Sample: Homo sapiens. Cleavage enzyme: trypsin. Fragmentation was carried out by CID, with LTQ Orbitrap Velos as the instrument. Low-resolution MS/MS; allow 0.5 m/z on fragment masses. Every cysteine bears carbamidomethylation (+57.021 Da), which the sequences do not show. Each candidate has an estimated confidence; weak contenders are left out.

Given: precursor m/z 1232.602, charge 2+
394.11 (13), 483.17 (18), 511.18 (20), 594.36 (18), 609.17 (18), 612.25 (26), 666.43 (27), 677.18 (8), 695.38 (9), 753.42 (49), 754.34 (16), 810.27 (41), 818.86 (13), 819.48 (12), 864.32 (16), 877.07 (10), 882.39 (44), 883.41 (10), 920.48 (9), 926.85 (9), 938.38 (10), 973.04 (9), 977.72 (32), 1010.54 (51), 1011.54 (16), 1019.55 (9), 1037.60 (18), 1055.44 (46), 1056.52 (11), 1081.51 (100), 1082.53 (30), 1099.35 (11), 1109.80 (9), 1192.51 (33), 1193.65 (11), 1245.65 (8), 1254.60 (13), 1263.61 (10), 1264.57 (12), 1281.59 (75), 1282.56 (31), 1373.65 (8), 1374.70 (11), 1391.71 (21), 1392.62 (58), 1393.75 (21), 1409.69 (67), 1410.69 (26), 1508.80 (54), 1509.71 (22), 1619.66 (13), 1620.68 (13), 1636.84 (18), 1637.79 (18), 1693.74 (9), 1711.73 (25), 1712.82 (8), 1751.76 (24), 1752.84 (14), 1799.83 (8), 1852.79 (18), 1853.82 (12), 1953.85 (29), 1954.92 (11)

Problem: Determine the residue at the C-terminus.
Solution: Lysine, symbol K.

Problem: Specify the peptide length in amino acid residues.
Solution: Its length is 24 residues.

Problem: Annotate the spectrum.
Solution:
- y5, 609.17
- y6, 666.43
- y7, 753.42
- y8, 882.39
- y9, 1010.54
- y10, 1081.51
- y12, 1281.59
- y13, 1409.69
- y14, 1508.80
- y15, 1636.84
- y15(2+), 818.86
- y16, 1751.76
- y17, 1852.79
- y17(2+), 926.85
- y18, 1953.85
- y18(2+), 977.72
- b6, 511.18
- b7, 612.25
- b11, 1055.44
- b13, 1254.60
- b17, 1711.73
- y8-18, 864.32
- y11-18, 1192.51
- y12-18, 1263.61
- y12-17, 1264.57
- y13-18, 1391.71
- y13-17, 1392.62
- y15-17, 1619.66
- b7-18, 594.36
- b8-18, 695.38
- b9-18, 810.27
- b10-18, 938.38
- b17-18, 1693.74
- a6, 483.17
- b5-18 or y3-17, 394.11
- y7+i, 754.34
- y8+i, 883.41
- y9+i, 1011.54
- b11+i, 1056.52
- y10+i, 1082.53
- y11-18+i, 1193.65
- y12+i, 1282.56
- y13-17+i, 1393.75
- y13+i, 1410.69
- y14+i, 1509.71
- y15-17+i, 1620.68
- y15+i, 1637.79
- b17+i, 1712.82
- y16+i, 1752.84
- y17+i, 1853.82
- y18+i, 1954.92

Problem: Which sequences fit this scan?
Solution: [Gln->pyro-Glu]-QVGSGVTTDQVQAEAKESGPTTYK [highly likely]

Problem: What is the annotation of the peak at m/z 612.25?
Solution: At m/z 612.25: b7, corresponding to the first 7 residues (QVGSGVT), charge 1+.

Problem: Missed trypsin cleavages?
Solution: 1 found, after K16.

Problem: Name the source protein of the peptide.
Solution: Immunoglobulin heavy constant mu (IGHM, P01871), residues 154 to 177; number of other genes with the same peptide: 1.

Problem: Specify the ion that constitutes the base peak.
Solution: m/z 1081.51: y10, the last 10 residues (AKESGPTTYK), charge 1+.